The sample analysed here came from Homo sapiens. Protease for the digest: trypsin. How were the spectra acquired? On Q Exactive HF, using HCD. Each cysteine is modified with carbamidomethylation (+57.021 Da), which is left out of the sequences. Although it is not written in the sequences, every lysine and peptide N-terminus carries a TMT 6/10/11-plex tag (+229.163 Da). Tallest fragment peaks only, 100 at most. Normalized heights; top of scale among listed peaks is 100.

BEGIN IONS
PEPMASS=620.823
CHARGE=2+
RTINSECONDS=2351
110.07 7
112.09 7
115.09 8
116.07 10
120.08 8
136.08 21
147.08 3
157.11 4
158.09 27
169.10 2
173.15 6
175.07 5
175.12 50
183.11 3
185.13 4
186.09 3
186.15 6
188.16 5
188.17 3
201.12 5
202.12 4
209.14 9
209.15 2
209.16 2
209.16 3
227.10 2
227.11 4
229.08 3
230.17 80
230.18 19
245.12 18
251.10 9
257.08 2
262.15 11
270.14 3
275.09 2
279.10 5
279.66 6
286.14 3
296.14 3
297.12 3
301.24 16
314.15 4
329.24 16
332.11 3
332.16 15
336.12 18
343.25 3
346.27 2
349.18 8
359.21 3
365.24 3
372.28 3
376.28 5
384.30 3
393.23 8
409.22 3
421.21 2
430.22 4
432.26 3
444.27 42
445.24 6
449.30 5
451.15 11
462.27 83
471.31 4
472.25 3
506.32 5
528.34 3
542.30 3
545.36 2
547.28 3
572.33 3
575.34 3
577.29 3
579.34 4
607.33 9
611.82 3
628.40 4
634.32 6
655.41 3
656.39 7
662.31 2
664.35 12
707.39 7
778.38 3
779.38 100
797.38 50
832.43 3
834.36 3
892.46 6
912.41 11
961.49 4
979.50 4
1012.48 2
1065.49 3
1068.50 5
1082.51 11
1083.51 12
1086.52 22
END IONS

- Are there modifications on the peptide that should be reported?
  Negative.

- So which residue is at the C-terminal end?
  Arginine [R].

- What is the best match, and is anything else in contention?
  {"VDYGDISSR": "high, 99%"}

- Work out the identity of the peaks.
  y1 = 175.12; y2 = 262.15; y3 = 349.18; y4 = 462.27; y5 = 577.29; y6 = 634.32; y7 = 797.38; y8 = 912.41; b1 = 329.24; b2 = 444.27; b3 = 607.33; b4 = 664.35; b5 = 779.38; b6 = 892.46; b7 = 979.50; y1-H2O = 157.11; y1-NH3 = 158.09; y2-NH3 = 245.12; y3-NH3 = 332.16; y4-NH3 = 445.24; b7-H2O = 961.49; a1 = 301.24; a3 = 579.34; precursor-H2O²⁺ = 611.82; internal-SS-CO = 147.08; internal-SS = 175.07; internal-IS-H2O = 183.11; internal-IS = 201.12; internal-DY-CO = 251.10; internal-DY = 279.10; internal-GDI = 286.14; internal-DYG = 336.12; internal-DYGD = 451.15; Imm-R-NH3 = 112.09; Imm-Y = 136.08; intact tag = 230.17

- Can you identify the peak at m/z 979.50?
  Ion b7 is the peak at m/z 979.50: the first 7 residues (VDYGDIS), charge 1+.